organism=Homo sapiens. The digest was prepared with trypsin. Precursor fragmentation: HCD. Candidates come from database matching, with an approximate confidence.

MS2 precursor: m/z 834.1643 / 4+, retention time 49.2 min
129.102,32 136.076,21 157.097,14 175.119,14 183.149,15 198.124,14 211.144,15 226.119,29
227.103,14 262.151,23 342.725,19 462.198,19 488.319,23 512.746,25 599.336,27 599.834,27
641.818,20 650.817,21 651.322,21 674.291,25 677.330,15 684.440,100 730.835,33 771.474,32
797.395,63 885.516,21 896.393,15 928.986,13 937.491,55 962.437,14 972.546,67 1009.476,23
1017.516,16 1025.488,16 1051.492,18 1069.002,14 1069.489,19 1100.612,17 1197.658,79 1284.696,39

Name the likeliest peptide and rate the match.
LPEWRDPDKYC[Carbamidomethyl]PSYNKSPQSNSPVLLSR
Probability correct: 99%

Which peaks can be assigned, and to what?
mz,ion
136.08,imm Y
175.12,y1+
183.15,a2+
198.12,int(PQ-CO)
211.14,b2+
226.12,int(PQ)
227.10,int(PE)
262.15,y2+
342.73,y6++
462.20,int(PSYN)
488.32,y4+
599.34,y11++
599.83,y11++ isotope
641.82,b10-H2O++
650.82,b10++
651.32,b10++ isotope
677.33,int(PSYNKS)
684.44,y6+
730.84,b11++
771.47,y7+
797.40,b6+
885.52,y8+
928.99,y17-NH3++
937.49,y17++
972.55,y9+
1009.48,b8+
1017.52,y18++
1025.49,b16++
1069.00,b17++
1100.61,y10+
1197.66,y11+
1284.70,y12+

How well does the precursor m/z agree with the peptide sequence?
The error is +1.0 ppm, given a calculated m/z of 834.1635.

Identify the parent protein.
Abasic site processing protein HMCES (HMCES, Q96FZ2), residues 29 to 56.